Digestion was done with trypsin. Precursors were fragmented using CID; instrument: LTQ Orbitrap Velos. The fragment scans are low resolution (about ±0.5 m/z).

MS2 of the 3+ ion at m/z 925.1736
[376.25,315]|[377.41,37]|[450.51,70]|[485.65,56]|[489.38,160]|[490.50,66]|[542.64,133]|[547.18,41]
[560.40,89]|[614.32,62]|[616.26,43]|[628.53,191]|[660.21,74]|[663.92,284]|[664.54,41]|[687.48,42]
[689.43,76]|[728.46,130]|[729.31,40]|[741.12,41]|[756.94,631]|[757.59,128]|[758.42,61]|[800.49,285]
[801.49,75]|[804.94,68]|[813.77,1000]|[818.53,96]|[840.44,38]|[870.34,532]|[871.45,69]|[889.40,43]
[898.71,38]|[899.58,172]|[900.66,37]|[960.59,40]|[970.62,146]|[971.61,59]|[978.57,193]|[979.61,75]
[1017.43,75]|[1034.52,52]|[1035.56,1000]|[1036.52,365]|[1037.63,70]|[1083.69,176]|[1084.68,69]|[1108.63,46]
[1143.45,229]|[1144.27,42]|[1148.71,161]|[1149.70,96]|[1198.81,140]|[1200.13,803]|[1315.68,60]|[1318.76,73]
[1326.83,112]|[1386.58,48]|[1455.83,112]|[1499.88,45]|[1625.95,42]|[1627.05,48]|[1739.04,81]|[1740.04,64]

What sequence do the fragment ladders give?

The precursor's neutral mass is 2772.499 Da, given m/z 925.1736 and charge 3+.

y ladder from the C-terminus, baseline water + proton = 19.018:
y1 376.25: +357.23 = K(+229.16)
y2 489.38: +113.13 = L/I
y3 560.40: +71.02 = A
y4 689.43: +129.03 = E
y5 818.53: +129.10 = E
y6 978.57: +160.04 = C(+57.02)
y7 1035.56: +56.99 = G
y8 1148.71: +113.15 = L/I
y10 1318.76: +170.05 = a mass that would fit A + V, or G + L/I
Last y ion to MH+: 1454.75 = an open gap

b-ion series, N-terminus onward, starting at 1.007 (a proton):
b 616.26: +615.25 = an open gap
b 687.48: +71.22 = A
b 800.49: +113.01 = L/I
b 899.58: +99.09 = V
b 970.62: +71.04 = A
b 1083.69: +113.07 = L/I
b 1198.81: +115.12 = D
b 1326.83: +128.02 = a mass that would fit Q, or A + G
b 1455.83: +129.00 = E
b 1625.95: +170.12 = a mass that would fit A + V, or G + L/I
b 1739.04: +113.09 = L/I

Together the steps give {615.25}ALVALD{128.02}E{170.12}LGC[Carbamidomethyl]EEALK[TMT6plex], with each open stretch written as its mass. Any L could be I.

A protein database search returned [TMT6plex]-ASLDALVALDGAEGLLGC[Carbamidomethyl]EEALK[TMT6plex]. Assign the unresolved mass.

Gap 615.25 -> [TMT6plex]-ASLD (615.343)
Gap 128.02 -> GA (128.059)
Gap 170.12 -> GL (170.106)
Its calculated mass is 2772.498 Da, and the precursor gives 2772.499.

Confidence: 99%
Fragment ions:
* 376.25 = y(1)
* 377.41 = y(1) isotope
* 489.38 = y(2)
* 490.50 = y(2) isotope
* 560.40 = y(3)
* 616.26 = b(4)
* 628.53 = b(11)++
* 663.92 = b(12)++
* 687.48 = b(5)
* 689.43 = y(4)
* 728.46 = b(13)++
* 756.94 = b(14)++
* 800.49 = b(6)
* 813.77 = b(15)++
* 818.53 = y(5)
* 870.34 = b(16)++
* 898.71 = b(17)++
* 899.58 = b(7)
* 900.66 = b(7) isotope
* 960.59 = y(6)-H2O
* 970.62 = b(8)
* 971.61 = b(8) isotope
* 978.57 = y(6)
* 979.61 = y(6) isotope
* 1035.56 = y(7)
* 1036.52 = y(7) isotope
* 1083.69 = b(9)
* 1084.68 = b(9) isotope
* 1143.45 = b(21)++
* 1148.71 = y(8)
* 1149.70 = y(8) isotope
* 1198.81 = b(10)
* 1318.76 = y(10)
* 1326.83 = b(12)
* 1455.83 = b(13)
* 1625.95 = b(15)
* 1627.05 = b(15) isotope
* 1739.04 = b(16)
* 1740.04 = b(16) isotope